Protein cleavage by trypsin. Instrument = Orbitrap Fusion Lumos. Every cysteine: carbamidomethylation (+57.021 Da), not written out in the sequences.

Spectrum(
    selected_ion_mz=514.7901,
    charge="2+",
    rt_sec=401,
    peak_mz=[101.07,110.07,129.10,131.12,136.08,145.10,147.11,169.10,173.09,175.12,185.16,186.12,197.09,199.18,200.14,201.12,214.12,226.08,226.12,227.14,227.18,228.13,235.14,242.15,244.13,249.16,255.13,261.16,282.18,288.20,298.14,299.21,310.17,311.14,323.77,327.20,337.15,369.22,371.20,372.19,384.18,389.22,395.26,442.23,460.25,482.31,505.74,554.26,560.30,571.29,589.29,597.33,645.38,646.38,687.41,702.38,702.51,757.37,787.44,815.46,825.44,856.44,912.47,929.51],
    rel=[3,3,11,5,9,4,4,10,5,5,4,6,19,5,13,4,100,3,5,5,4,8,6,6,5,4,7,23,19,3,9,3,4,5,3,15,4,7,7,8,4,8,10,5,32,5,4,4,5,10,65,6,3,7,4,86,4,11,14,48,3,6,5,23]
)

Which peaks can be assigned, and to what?
y1 +K (147.11), y2 +N (261.16), y3 +Q (389.22), y4 +A (460.25), y5 +E (589.29), y6 +L (702.38), y7 +I (815.46), y8 +N (929.51), b2 +VN (214.12), b3 +I (327.20), y1-18 (129.10), y2-17 (244.13), y3-18 (371.20), y3-17 (372.19), y5-18 (571.29), y8-17 (912.47), b2-17 (197.09), b3-17 (310.17), a2 (186.12), a3 (299.21), int. IL-28 (199.18), int. NI-28 (200.14), int. IL (227.18), int. NI (228.13), int. LEAQ (442.23), Imm-Q (101.07)

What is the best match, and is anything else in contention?
VNILEAQNK
Conf.: 99%

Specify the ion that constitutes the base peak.
m/z 214.12 is labelled b2, which refers to the first 2 residues (VN), charge 1+.

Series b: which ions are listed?
b2 and b3.

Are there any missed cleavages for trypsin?
None were missed.

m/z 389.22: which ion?
You are looking at y3 at m/z 389.22, which corresponds to the last 3 residues (QNK), charge 1+.